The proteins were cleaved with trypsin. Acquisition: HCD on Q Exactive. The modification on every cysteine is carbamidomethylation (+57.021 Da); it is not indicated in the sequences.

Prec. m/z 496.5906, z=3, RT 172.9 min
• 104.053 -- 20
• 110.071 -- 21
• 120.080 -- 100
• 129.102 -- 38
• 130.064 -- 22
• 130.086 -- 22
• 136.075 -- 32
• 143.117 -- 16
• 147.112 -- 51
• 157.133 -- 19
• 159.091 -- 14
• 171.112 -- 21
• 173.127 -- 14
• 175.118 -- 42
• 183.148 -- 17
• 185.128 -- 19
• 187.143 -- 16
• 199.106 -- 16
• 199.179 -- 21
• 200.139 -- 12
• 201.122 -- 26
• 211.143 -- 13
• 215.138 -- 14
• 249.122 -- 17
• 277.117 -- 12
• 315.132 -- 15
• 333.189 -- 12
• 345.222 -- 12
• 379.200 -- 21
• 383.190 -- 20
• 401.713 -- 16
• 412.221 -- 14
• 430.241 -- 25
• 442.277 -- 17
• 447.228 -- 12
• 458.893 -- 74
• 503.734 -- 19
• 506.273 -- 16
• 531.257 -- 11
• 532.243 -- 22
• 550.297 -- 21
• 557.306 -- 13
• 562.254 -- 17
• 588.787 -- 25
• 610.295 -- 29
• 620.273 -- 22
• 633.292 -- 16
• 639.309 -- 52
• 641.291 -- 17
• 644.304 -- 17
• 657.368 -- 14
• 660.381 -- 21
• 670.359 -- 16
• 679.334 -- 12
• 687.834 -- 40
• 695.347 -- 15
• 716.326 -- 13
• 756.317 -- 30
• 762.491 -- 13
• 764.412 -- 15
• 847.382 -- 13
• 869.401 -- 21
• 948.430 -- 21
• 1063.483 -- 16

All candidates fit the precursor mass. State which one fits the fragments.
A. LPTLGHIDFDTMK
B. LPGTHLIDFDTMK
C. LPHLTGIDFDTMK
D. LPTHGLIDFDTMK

Selected: A, LPTLGHIDFDTMK. b and y ions matched in the spectrum: 12 for A, 9 for B, 8 for C and 10 for D.

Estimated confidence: 99%
Explained peaks: 104.053 (M immonium); 110.071 (H immonium); 120.080 (F immonium); 129.102 (y1-H2O); 130.086 (y1-NH3); 147.112 (y1); 183.148 (a2); 211.143 (b2); 379.200 (y3); 458.893 (y12 3+); 503.734 (y8 2+); 532.243 (y9 2+); 588.787 (y10 2+); 639.309 (y11 2+); 641.291 (y5); 687.834 (y12 2+); 756.317 (y6); 869.401 (y7); 1063.483 (y9)